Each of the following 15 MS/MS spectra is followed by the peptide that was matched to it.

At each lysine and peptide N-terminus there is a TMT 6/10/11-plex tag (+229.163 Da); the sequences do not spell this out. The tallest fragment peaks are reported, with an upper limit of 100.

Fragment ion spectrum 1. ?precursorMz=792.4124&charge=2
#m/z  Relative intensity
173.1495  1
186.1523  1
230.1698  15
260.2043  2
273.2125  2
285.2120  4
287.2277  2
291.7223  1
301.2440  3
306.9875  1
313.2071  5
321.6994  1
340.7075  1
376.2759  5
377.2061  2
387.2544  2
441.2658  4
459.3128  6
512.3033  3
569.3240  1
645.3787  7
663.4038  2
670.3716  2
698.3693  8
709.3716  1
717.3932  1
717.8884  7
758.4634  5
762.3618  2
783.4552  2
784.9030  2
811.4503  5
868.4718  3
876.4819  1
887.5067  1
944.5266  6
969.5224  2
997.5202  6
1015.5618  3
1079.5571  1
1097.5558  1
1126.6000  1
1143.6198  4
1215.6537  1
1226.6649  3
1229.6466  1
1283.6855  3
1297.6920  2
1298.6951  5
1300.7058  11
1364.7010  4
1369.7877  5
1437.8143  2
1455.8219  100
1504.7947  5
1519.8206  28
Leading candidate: M[Oxidation]QAGEIGEM[Oxidation]K
ID confidence: fairly high, 90%
Mods: oxidation on M1 and oxidation on M9
Calculated mass: 1582.8101 Da
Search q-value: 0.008
Neutral mass: 1582.810 Da
Fragment annotation:
230.1698: intact tag
376.2759: y1
377.2061: b1
441.2658: b2-CH4SO
459.3128: y2-CH4SO
512.3033: b3-CH4SO
569.3240: b4-CH4SO
645.3787: y4-CH4SO
698.3693: b5-CH4SO
709.3716: y4
758.4634: y5-CH4SO
762.3618: b5
811.4503: b6-CH4SO
868.4718: b7-CH4SO
887.5067: y6-CH4SO
944.5266: y7-CH4SO
1015.5618: y8-CH4SO
1079.5571: y8
1143.6198: y9-CH4SO

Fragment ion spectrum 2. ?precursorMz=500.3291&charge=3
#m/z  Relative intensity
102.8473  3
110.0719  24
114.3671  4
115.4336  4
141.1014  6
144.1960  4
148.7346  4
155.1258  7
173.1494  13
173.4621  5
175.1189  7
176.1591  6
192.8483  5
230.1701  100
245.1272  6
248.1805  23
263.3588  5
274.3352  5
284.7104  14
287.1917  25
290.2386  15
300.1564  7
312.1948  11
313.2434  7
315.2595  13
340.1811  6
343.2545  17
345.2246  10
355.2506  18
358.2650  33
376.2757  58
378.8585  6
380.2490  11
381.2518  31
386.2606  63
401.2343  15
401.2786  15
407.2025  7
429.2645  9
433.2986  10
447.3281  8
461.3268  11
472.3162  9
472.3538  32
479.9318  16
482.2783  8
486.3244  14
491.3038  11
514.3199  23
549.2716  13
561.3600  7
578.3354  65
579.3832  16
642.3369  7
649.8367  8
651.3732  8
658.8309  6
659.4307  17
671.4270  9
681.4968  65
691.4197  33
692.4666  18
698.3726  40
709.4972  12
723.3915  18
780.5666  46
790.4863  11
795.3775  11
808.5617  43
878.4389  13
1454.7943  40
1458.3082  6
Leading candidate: RPIIVISDK
ID confidence: high, 99%
Mods: only the fixed ones
Calculated mass: 1497.9648 Da
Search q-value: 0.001
Neutral mass: 1497.965 Da
Fragment annotation:
230.1701: intact tag
355.2506: b4++
358.2650: y1-H2O
376.2757: y1
461.3268: b6++
491.3038: y2
578.3354: y3
579.3832: b3-NH3
681.4968: a4
691.4197: y4
692.4666: b4-NH3
709.4972: b4
780.5666: a5
790.4863: y5
808.5617: b5

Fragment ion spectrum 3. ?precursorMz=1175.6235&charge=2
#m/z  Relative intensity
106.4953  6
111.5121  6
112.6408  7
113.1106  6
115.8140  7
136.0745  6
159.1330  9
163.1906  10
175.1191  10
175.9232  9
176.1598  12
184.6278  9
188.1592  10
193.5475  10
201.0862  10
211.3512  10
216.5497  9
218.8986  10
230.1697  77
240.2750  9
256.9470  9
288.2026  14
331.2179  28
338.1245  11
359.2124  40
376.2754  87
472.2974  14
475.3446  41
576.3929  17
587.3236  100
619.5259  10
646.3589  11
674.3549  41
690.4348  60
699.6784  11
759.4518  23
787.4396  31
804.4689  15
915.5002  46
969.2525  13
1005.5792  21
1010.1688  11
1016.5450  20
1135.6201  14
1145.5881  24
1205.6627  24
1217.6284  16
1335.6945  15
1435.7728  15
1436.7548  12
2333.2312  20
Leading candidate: ELDSLQTEAESLDNTVK
ID confidence: high, 99%
Mods: only the fixed ones
Calculated mass: 2349.2317 Da
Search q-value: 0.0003
Neutral mass: 2349.232 Da
Fragment annotation:
201.0862: int(EA)
230.1697: intact tag
331.2179: a1
359.2124: b1
376.2754: y1
472.2974: b2
475.3446: y2
576.3929: y3
587.3236: b3
646.3589: a4
674.3549: b4
690.4348: y4
787.4396: b5
915.5002: b6
1005.5792: y7
1016.5450: b7
1145.5881: b8
1205.6627: y9

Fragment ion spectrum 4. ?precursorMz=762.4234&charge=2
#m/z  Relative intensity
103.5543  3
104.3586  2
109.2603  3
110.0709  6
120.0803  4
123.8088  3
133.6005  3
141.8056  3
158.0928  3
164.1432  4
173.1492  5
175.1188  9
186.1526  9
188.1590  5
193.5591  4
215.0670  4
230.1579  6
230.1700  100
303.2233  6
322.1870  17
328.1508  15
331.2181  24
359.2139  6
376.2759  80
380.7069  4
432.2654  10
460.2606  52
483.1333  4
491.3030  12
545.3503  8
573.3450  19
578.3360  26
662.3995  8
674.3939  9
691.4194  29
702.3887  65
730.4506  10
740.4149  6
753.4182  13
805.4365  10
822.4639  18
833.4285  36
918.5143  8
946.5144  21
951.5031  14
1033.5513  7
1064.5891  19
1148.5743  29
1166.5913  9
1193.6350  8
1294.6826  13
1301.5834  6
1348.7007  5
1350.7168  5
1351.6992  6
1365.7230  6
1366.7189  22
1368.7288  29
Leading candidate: TELEMLSDK
ID confidence: high, 99%
Mods: only the fixed ones
Calculated mass: 1522.8318 Da
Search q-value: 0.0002
Neutral mass: 1522.832 Da
Fragment annotation:
230.1700: intact tag
303.2233: a1
331.2181: b1
376.2759: y1
432.2654: a2
460.2606: b2
491.3030: y2
545.3503: a3
573.3450: b3
578.3360: y3
674.3939: y4-NH3
691.4194: y4
702.3887: b4
753.4182: precursor-H2O++
805.4365: y5-NH3
822.4639: y5
833.4285: b5
918.5143: a6
946.5144: b6
951.5031: y6
1033.5513: b7
1064.5891: y7
1148.5743: b8
1193.6350: y8

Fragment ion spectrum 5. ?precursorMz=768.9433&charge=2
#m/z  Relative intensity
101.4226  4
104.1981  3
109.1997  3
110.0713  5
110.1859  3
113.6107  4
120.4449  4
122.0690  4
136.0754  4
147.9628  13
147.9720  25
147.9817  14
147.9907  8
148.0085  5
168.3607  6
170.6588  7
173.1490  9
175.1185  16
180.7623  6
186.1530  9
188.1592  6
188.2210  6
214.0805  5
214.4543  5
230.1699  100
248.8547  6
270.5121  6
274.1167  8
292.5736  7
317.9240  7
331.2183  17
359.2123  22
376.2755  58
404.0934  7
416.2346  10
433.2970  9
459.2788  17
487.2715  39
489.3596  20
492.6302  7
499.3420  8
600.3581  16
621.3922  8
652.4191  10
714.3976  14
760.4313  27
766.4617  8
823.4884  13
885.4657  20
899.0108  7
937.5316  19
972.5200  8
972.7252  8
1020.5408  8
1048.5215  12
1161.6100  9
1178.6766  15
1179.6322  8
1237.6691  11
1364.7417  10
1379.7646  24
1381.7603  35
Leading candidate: EGALNGNYLK
ID confidence: high, 99%
Mods: only the fixed ones
Calculated mass: 1535.8713 Da
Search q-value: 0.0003
Neutral mass: 1535.872 Da
Fragment annotation:
136.0754: immonium Y
230.1699: intact tag
331.2183: a1
359.2123: b1
376.2755: y1
416.2346: b2
459.2788: a3
487.2715: b3
489.3596: y2
600.3581: b4
652.4191: y3
714.3976: b5
760.4313: precursor-NH3++
766.4617: y4
823.4884: y5
885.4657: b7
937.5316: y6
1048.5215: b8
1161.6100: b9
1178.6766: y9

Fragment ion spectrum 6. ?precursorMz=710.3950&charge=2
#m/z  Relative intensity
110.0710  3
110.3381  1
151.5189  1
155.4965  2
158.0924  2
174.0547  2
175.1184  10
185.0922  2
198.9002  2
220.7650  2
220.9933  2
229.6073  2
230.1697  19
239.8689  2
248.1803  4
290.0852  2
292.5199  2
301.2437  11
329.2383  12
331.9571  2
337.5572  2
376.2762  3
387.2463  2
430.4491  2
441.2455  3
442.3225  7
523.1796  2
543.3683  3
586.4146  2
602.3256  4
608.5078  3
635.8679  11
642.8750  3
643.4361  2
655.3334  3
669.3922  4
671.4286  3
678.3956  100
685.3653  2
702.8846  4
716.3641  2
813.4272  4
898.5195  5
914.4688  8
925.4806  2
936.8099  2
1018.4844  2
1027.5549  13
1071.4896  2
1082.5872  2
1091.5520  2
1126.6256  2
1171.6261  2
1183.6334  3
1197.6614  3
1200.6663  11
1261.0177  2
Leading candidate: VLTQM[Oxidation]GSPSVR
ID confidence: high, 99%
Mods: oxidation on M5
Calculated mass: 1418.7754 Da
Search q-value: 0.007
Neutral mass: 1418.775 Da
Fragment annotation:
158.0924: y1-NH3
175.1184: y1
230.1697: intact tag
301.2437: a1
329.2383: b1
441.2455: y4-NH3
442.3225: b2
543.3683: b3
602.3256: y6
643.4361: a4
671.4286: b4
678.3956: precursor-CH4SO++
685.3653: y7-CH4SO
898.5195: b7-CH4SO
914.4688: y9-CH4SO
1027.5549: y10-CH4SO
1091.5520: y10

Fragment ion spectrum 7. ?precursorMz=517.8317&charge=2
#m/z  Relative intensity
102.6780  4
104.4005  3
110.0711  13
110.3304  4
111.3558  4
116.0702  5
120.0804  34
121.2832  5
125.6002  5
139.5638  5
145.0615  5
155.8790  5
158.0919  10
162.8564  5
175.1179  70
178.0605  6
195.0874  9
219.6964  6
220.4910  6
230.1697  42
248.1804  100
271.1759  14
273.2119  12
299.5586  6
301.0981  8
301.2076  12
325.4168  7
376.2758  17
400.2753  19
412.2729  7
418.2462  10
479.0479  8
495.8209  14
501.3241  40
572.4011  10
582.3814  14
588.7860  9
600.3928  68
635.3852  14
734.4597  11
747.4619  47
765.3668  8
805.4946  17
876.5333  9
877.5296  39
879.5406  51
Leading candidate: AVTVFIR
ID confidence: high, 98%
Mods: only the fixed ones
Calculated mass: 1033.6487 Da
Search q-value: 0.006
Neutral mass: 1033.649 Da
Fragment annotation:
120.0804: immonium F
158.0919: y1-NH3
175.1179: y1
230.1697: intact tag
271.1759: y2-NH3
273.2119: a1
301.2076: b1
400.2753: b2
418.2462: y3-NH3
501.3241: b3
572.4011: a4
582.3814: b4-H2O
600.3928: b4
635.3852: y5
734.4597: y6
747.4619: b5

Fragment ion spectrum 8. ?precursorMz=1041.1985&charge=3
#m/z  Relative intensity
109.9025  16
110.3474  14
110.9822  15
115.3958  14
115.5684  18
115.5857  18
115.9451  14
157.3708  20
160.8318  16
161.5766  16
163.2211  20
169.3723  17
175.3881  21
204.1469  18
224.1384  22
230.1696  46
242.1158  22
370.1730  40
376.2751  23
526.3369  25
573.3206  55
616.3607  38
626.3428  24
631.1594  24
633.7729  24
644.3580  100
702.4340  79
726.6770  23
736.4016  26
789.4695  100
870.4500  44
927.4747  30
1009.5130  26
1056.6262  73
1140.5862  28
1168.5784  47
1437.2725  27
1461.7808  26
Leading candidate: GAQSAPEGPGSPGSQVQADDPGISPTQK
ID confidence: fairly high, 90%
Mods: only the fixed ones
Calculated mass: 3120.5729 Da
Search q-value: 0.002
Neutral mass: 3120.574 Da
Fragment annotation:
230.1696: intact tag
242.1158: int(PGS)
370.1730: int(PGSQ)
376.2751: y1
573.3206: b4
616.3607: a5
626.3428: b5-H2O
644.3580: b5
702.4340: y4
789.4695: y5
870.4500: b7
927.4747: b8
1056.6262: y8
1140.5862: a11
1168.5784: b11

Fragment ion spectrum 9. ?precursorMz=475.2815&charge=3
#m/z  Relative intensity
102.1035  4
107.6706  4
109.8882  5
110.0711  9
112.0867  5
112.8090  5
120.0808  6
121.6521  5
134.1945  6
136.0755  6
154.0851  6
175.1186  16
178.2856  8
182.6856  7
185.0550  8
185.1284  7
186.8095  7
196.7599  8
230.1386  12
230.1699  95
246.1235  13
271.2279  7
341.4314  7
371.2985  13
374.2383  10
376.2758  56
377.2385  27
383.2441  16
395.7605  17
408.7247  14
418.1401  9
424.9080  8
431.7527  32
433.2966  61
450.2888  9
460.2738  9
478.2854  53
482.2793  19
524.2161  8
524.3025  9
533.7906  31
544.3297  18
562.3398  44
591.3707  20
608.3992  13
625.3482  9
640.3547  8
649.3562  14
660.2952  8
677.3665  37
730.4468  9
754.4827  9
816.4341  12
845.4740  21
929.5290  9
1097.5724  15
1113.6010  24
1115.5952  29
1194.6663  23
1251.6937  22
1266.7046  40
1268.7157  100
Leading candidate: FTLRDEGK
ID confidence: high, 99%
Mods: only the fixed ones
Calculated mass: 1422.8237 Da
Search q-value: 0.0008
Neutral mass: 1422.823 Da
Fragment annotation:
112.0867: immonium R-NH3
120.0808: immonium F
230.1699: intact tag
374.2383: b4++
376.2758: y1
377.2385: b1
408.7247: y5-NH3++
431.7527: b5++
433.2966: y2
450.2888: a2
460.2738: b2-H2O
478.2854: b2
524.3025: y7++
544.3297: y3-H2O
562.3398: y3
591.3707: b3
677.3665: y4
730.4468: b4-NH3
816.4341: y5-NH3
845.4740: b5-NH3
929.5290: y6-NH3

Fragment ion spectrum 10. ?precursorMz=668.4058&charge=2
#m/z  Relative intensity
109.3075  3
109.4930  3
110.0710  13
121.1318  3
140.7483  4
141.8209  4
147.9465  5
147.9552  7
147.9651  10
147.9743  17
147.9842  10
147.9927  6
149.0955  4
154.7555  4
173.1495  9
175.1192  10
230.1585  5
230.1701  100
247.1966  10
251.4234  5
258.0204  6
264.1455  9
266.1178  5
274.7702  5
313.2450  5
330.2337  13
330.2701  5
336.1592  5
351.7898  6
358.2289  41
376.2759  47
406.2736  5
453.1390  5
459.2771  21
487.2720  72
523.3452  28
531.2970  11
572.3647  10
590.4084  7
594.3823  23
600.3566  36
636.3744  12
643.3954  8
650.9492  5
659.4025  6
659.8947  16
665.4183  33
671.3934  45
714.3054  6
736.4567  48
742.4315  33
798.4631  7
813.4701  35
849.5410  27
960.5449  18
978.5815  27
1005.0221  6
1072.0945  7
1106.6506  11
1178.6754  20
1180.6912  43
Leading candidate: QEIAAAFK
ID confidence: high, 99%
Mods: only the fixed ones
Calculated mass: 1334.7964 Da
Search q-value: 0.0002
Neutral mass: 1334.797 Da
Fragment annotation:
230.1701: intact tag
330.2337: a1
358.2289: b1
376.2759: y1
459.2771: a2
487.2720: b2
523.3452: y2
572.3647: a3
594.3823: y3
600.3566: b3
643.3954: a4
659.4025: precursor-H2O++
659.8947: precursor-NH3++
665.4183: y4
671.3934: b4
736.4567: y5
742.4315: b5
813.4701: b6
849.5410: y6
960.5449: b7
978.5815: y7

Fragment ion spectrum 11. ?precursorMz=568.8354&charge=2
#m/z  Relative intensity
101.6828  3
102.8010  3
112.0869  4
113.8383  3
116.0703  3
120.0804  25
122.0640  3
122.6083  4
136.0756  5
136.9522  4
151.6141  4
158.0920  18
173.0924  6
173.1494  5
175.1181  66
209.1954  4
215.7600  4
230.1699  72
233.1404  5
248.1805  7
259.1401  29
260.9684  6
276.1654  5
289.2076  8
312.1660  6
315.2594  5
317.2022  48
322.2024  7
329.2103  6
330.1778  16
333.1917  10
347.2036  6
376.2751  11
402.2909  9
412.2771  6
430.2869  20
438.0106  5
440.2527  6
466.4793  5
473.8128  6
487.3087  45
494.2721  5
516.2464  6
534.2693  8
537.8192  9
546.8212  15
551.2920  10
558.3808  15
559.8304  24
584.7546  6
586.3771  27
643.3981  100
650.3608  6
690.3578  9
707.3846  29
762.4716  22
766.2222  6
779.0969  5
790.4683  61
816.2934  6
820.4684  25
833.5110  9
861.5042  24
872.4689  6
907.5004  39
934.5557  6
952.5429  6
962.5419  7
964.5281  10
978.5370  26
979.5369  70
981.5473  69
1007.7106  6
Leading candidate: SIGVGFATR
ID confidence: high, 99%
Mods: only the fixed ones
Calculated mass: 1135.6552 Da
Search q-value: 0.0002
Neutral mass: 1135.656 Da
Fragment annotation:
112.0869: immonium R-NH3
120.0804: immonium F
158.0920: y1-NH3
173.0924: int(AT)
175.1181: y1
230.1699: intact tag
259.1401: y2-NH3
276.1654: y2
289.2076: a1
317.2022: b1
330.1778: y3-NH3
347.2036: y3
402.2909: a2
412.2771: b2-H2O
430.2869: b2
487.3087: b3
494.2721: y4
534.2693: y5-NH3
551.2920: y5
558.3808: a4
559.8304: precursor-H2O++
586.3771: b4
643.3981: b5
650.3608: y6
690.3578: y7-NH3
707.3846: y7
762.4716: a6
790.4683: b6
820.4684: y8
833.5110: a7
861.5042: b7

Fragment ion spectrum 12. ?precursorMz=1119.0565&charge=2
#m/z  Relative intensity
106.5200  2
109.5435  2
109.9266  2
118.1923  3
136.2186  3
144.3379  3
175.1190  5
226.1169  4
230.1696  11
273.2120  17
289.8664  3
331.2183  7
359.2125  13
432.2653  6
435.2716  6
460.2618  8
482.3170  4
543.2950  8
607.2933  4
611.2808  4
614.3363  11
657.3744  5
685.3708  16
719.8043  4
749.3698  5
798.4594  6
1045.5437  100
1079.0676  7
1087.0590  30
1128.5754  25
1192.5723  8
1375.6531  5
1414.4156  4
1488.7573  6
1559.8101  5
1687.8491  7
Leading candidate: ETM[Oxidation]AALQSDPQQQELFR
ID confidence: high, 99%
Mods: oxidation on M3
Calculated mass: 2236.0997 Da
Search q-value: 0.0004
Neutral mass: 2236.098 Da
Fragment annotation:
175.1190: y1
226.1169: int(PQ)
230.1696: intact tag
331.2183: a1
359.2125: b1
432.2653: a2
435.2716: y3
460.2618: b2
543.2950: b3-CH4SO
607.2933: b3
611.2808: int(PQQQE)
614.3363: b4-CH4SO
685.3708: b5-CH4SO
749.3698: b5
798.4594: b6-CH4SO
1045.5437: y8
1087.0590: precursor-CH4SO++
1128.5754: b9-CH4SO
1192.5723: b9
1375.6531: y11
1488.7573: y12

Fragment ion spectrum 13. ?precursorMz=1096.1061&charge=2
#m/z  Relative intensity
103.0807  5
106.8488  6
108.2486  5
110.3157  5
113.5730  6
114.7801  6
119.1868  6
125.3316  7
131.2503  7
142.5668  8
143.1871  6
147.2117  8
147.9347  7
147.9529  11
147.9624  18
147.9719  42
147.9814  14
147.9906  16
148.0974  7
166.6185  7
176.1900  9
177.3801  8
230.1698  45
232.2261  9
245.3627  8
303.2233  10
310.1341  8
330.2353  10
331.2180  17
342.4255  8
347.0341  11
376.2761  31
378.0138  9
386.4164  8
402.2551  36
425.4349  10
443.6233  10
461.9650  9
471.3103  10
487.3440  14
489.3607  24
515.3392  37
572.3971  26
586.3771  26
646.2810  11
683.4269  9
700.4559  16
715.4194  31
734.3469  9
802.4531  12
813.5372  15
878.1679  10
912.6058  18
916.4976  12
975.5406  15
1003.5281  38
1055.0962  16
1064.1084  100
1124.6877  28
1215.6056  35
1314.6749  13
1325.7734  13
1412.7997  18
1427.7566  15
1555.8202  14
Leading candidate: TALAESGGSPDVLQM[Oxidation]LK
ID confidence: high, 99%
Mods: oxidation on M15
Calculated mass: 2190.1972 Da
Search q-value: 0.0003
Neutral mass: 2190.198 Da
Fragment annotation:
230.1698: intact tag
303.2233: a1
331.2180: b1
376.2761: y1
402.2551: b2
487.3440: a3
489.3607: y2
515.3392: b3
572.3971: y3-CH4SO
586.3771: b4
700.4559: y4-CH4SO
715.4194: b5
802.4531: b6
813.5372: y5-CH4SO
912.6058: y6-CH4SO
916.4976: b8
1003.5281: b9
1064.1084: precursor-CH4SO++
1124.6877: y8-CH4SO
1215.6056: b11
1314.6749: b12
1412.7997: y12-CH4SO
1427.7566: b13
1555.8202: b14

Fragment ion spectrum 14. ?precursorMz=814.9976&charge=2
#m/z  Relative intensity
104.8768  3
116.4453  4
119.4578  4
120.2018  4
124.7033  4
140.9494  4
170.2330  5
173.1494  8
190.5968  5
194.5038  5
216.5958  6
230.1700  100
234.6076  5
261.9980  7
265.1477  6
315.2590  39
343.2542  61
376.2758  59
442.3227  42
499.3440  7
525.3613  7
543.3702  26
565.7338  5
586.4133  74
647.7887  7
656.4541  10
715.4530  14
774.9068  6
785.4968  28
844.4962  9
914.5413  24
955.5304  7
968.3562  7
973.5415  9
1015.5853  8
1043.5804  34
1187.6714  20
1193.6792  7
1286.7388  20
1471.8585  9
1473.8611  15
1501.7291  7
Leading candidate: IVTLEEEPIK
ID confidence: high, 99%
Mods: only the fixed ones
Calculated mass: 1627.9802 Da
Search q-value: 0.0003
Neutral mass: 1627.981 Da
Fragment annotation:
230.1700: intact tag
315.2590: a1
343.2542: b1
376.2758: y1
442.3227: b2
525.3613: b3-H2O
543.3702: b3
586.4133: y3
656.4541: b4
715.4530: y4
785.4968: b5
844.4962: y5
914.5413: b6
955.5304: y6-H2O
973.5415: y6
1015.5853: a7
1043.5804: b7
1187.6714: y8
1286.7388: y9

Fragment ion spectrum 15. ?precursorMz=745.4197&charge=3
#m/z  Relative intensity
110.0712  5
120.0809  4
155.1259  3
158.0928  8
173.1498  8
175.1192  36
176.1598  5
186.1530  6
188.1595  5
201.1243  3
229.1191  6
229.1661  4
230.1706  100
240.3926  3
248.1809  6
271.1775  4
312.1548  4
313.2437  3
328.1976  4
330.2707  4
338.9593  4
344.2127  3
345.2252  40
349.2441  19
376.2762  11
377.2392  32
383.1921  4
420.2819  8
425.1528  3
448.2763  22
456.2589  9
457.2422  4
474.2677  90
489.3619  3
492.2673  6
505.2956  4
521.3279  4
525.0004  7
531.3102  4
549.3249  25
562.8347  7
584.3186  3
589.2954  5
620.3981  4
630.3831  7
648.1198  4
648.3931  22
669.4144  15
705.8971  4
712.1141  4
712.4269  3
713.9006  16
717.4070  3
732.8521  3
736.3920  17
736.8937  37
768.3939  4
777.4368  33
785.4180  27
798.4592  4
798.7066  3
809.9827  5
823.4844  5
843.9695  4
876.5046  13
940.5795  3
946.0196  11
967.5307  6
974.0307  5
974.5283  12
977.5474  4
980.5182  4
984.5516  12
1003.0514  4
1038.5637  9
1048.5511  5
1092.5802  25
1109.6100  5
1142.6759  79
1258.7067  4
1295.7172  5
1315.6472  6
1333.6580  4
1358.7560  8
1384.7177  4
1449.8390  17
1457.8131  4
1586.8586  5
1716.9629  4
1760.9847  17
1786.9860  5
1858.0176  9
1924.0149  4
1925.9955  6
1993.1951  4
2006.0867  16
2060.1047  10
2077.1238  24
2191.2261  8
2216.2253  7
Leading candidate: FATVEVTDKPVDEGLR
ID confidence: high, 99%
Mods: only the fixed ones
Calculated mass: 2233.2360 Da
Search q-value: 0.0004
Neutral mass: 2233.237 Da
Fragment annotation:
120.0809: immonium F
158.0928: y1-NH3
175.1192: y1
201.1243: int(TV)
229.1191: int(VE)
230.1706: intact tag
271.1775: y2-NH3
312.1548: int(PVD)
328.1976: y3-NH3
345.2252: y3
349.2441: a1
377.2392: b1
420.2819: a2
448.2763: b2
456.2589: y4-H2O
457.2422: y4-NH3
474.2677: y4
521.3279: a3
531.3102: b3-H2O
549.3249: b3
562.8347: y8-H2O++
589.2954: y5
620.3981: a4
630.3831: b4-H2O
648.3931: b4
669.4144: int(DKPV)
768.3939: y7-NH3
777.4368: b5
785.4180: y7
823.4844: b11++
876.5046: b6
974.0307: b14++
977.5474: b7
1092.5802: b8
1142.6759: y8
1358.7560: y10
1449.8390: b9
1457.8131: y11
1586.8586: y12
1760.9847: b12
1786.9860: y14
1858.0176: y15

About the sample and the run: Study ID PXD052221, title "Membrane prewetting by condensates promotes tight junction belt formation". The biological source of the sample is Canis lupus familiaris. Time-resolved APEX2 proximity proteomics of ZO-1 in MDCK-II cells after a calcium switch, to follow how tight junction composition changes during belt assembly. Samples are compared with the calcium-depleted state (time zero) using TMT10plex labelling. Peptides were generated by digestion with trypsin. Spectrometer: Orbitrap Fusion Lumos.